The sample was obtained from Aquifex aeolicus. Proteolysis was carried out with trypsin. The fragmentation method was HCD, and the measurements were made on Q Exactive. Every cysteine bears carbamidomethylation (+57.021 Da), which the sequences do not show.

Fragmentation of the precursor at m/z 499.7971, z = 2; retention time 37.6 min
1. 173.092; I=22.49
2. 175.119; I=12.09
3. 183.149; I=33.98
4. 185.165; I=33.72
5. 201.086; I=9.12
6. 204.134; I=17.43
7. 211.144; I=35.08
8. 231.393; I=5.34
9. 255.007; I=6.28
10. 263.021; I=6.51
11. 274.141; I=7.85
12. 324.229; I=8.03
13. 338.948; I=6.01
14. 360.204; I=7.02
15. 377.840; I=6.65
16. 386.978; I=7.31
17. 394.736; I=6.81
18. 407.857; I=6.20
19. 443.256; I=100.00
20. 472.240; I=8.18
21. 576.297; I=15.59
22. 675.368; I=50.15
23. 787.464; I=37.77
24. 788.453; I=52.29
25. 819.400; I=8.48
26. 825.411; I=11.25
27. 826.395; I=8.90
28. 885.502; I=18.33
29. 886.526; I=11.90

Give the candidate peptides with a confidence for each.
LPIVDKEGK
How sure: very strong

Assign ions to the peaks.
y2 +GK: 204.134
y5 +DKE: 576.297
y6 +V: 675.368
y7 +I: 788.453
y8 +P: 885.502
y8(2+): 443.256
b2 +LP: 211.144
b3 +I: 324.229
a2: 183.149
int(VDKE): 472.240

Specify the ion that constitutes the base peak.
Identity of m/z 443.256: y8(2+) - the last 8 residues (PIVDKEGK), charge 2+.

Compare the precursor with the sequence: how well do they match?
The calculated m/z comes out at 499.7977, for an error of -1.1 ppm.